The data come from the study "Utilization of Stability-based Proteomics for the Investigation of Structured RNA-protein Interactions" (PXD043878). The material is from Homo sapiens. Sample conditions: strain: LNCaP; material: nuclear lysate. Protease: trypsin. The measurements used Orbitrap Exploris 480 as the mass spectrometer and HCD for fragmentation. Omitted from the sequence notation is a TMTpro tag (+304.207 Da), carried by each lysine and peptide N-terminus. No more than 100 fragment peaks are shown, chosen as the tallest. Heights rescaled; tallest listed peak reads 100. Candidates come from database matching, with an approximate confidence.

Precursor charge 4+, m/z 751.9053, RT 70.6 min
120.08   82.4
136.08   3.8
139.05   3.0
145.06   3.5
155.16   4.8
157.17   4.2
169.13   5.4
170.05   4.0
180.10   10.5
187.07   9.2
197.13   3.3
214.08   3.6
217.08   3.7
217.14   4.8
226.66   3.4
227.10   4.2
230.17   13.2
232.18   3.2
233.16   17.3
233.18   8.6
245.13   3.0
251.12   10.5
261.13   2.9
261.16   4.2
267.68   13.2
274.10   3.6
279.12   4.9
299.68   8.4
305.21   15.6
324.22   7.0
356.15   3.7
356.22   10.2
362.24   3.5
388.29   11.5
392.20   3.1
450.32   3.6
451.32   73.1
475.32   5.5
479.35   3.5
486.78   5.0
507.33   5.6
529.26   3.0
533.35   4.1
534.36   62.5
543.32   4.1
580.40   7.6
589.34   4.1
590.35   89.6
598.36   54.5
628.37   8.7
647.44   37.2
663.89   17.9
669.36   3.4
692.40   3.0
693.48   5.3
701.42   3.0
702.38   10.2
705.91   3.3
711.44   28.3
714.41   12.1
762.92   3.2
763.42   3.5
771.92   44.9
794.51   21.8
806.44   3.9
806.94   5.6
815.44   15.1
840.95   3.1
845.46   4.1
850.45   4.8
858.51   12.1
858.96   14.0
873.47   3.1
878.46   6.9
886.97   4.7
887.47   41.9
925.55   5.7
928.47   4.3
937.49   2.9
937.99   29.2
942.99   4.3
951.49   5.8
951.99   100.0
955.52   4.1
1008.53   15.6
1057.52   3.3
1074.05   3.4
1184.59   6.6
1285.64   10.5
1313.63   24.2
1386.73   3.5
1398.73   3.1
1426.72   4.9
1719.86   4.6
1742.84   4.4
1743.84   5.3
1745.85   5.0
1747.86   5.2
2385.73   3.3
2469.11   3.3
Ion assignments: Imm-F 120.08, internal-SG 145.06, internal-GE 187.07, internal-TD 217.08, internal-LM-CO 217.14, internal-PE 227.10, internal-FL-CO 233.16, internal-LM 245.13, internal-MF-CO 251.12, internal-LM(+15.99) 261.13, internal-FL 261.16, y2-CH4SO²⁺ 267.68, internal-SGE 274.10, internal-MF 279.12, y2²⁺ 299.68, whole tag 305.21, y3-CH4SO²⁺ 324.22, y3²⁺ 356.22, b1 362.24, internal-LMF 392.20, y1 451.32, b2 475.32, b6²⁺ 486.78, y2-CH4SO 534.36, b7²⁺ 543.32, b3 590.35, y2 598.36, b9²⁺ 628.37, y3-CH4SO 647.44, b10²⁺ 663.89, b11-NH3²⁺ 705.91, y3 711.44, b11²⁺ 714.41, b12-H2O²⁺ 762.92, b12-H2O²⁺ M+1 763.42, b12²⁺ 771.92, y4-CH4SO 794.51, b13-H2O²⁺ 806.44, b13-H2O²⁺ M+1 806.94, b13²⁺ 815.44, y4 858.51, b14²⁺ 858.96, b15-H2O²⁺ 878.46, b15²⁺ 887.47, y5-CH4SO 925.55, b16-H2O²⁺ 942.99, y15-H2O²⁺ 951.49, b16²⁺ 951.99, b6-NH3 955.52, b17²⁺ 1008.53, b18²⁺ 1074.05
Top candidate: GLDPERIIGATDSSGELMFLM(+15.99)K
ID confidence: 99%
Modifications: oxidation on M21
Formula: C119[13C]14H220N28[15N]4O41S2
Monoisotopic mass: 3003.5906 Da
Explained intensity: 76%
Backbone bonds with an ion: 18 of 21
Protein's organism: Homo sapiens
Order not fixed by the main ion series: P4-R6, I8-G9